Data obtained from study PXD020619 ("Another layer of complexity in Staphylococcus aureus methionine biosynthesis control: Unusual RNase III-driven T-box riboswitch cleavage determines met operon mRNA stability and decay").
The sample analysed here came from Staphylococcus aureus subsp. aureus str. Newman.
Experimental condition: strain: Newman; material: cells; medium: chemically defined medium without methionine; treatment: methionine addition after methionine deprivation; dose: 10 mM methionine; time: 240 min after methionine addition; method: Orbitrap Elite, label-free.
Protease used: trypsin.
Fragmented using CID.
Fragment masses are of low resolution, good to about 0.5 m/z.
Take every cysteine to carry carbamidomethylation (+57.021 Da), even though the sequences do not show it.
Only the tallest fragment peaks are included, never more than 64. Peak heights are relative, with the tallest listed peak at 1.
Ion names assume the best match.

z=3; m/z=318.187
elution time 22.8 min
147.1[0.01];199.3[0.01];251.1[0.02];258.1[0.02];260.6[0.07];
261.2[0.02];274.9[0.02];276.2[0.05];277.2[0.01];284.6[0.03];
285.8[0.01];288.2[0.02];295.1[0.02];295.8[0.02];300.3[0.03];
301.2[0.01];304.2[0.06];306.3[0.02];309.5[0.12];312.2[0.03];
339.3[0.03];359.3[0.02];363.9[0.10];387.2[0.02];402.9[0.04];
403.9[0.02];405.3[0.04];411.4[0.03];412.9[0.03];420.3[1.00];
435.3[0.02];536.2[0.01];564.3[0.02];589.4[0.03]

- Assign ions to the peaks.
  276.2 -> y2 | 405.3 -> y3 | 589.4 -> y5 | 295.1 -> y5^2+ | 363.9 -> y6^2+ | 420.3 -> y7^2+ | 435.3 -> b4 | 339.3 -> b6^2+ | 387.2 -> y3-H2O

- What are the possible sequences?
  ILHALEEK (0.99)

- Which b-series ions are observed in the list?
  b4 and b6.

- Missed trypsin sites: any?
  No missed cleavages.